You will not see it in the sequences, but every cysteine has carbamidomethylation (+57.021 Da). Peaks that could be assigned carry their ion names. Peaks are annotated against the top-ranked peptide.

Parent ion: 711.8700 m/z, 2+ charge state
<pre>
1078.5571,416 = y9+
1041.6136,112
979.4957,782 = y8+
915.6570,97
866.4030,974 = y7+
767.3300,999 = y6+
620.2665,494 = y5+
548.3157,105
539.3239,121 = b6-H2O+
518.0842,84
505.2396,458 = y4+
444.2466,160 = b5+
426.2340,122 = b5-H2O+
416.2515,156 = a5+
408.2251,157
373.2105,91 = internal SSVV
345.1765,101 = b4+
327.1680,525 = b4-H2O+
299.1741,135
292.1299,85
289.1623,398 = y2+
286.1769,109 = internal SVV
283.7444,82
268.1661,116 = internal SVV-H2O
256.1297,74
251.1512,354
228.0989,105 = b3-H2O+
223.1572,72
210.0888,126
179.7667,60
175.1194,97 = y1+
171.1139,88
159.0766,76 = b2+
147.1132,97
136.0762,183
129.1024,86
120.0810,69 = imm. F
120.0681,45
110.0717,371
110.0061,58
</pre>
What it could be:
1) ASSVVIVFDTDNR (confidence 99%)
Modifications: none; Molecular formula: C61H99N17O22; Calculated mass: 1421.7151 Da; Mass error: +7.3 ppm; Source protein: Carboxypeptidase D (CPD, O75976); Residues: 1280-1292; Species: Homo sapiens; Order not fixed by the main ion series: A1-S2, S3-V4, T10-D11

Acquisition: Biological source: Homo sapiens. Acquired with HCD fragmentation.